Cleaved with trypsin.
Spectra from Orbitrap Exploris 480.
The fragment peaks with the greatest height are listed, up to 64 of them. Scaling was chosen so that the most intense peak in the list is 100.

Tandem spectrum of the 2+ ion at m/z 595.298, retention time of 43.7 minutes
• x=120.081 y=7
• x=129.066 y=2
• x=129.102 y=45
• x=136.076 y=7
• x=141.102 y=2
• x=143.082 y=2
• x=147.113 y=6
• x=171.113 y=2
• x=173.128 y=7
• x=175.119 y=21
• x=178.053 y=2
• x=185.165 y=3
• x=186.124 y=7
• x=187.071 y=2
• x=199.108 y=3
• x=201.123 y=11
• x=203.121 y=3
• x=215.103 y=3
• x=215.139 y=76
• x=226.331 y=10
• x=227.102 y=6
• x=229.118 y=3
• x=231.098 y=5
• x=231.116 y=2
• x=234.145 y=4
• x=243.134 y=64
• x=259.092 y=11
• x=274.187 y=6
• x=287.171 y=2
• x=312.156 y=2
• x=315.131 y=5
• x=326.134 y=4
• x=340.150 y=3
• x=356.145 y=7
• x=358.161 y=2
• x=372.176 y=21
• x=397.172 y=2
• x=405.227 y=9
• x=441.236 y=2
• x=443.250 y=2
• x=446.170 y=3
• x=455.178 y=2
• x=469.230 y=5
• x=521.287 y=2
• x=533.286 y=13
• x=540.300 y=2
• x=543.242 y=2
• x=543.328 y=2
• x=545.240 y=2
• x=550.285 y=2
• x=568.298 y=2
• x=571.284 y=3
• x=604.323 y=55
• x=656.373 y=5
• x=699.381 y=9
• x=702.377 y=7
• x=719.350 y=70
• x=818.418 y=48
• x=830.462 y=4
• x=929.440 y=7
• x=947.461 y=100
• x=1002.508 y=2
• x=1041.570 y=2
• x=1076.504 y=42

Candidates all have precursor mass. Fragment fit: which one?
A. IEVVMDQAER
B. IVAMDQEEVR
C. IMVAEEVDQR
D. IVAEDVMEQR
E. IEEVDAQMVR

Final answer: E, IEEVDAQMVR.

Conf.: secure, 99%
Fragment matches: 175.12 = y1, 187.07 = internal-DA, 201.12 = internal-EV-CO, 203.12 = internal-MV-CO, 215.10 = internal-VD, 215.14 = a2, 229.12 = internal-EV, 231.10 = internal-EE-CO, 231.12 = internal-MV, 243.13 = b2, 259.09 = internal-EE, 274.19 = y2, 315.13 = internal-DAQ, 340.15 = internal-EEV-H2O, 358.16 = internal-EEV, 372.18 = b3, 405.23 = y3, 446.17 = internal-DAQM, 533.29 = y4, 604.32 = y5, 719.35 = y6, 818.42 = y7, 947.46 = y8, 1076.50 = y9